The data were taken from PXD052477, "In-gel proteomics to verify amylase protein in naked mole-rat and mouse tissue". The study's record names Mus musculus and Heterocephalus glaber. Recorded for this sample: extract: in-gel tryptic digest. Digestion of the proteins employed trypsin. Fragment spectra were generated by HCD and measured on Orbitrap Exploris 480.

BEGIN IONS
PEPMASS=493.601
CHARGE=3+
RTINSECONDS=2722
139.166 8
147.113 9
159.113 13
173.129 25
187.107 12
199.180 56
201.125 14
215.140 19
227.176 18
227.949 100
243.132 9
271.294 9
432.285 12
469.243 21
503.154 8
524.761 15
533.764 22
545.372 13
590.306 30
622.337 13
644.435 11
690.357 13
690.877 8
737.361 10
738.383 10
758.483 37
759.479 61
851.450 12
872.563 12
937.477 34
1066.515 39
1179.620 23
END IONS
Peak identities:
1066.52  y8+
937.48  y7+
590.31  y9++
1179.62  y9+
533.76  y8++
469.24  y7++
524.76  y8-H2O++
159.11  a2+
622.34  y4+
690.36  y11++
187.11  b2+
737.36  y5+
Proposed peptide: VSILESLDKW[Trp->Kynurenin]ER
Chance of being right: 0.85
Alternative assignments: none found
Mods: oxidation to kynurenine on W10; Molecular formula: C65H107N17O22; Monoisotopic mass: 1477.7777 Da; Intensity explained: 35%; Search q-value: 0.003; Residues the ladder does not order: S6-L7, K9-R12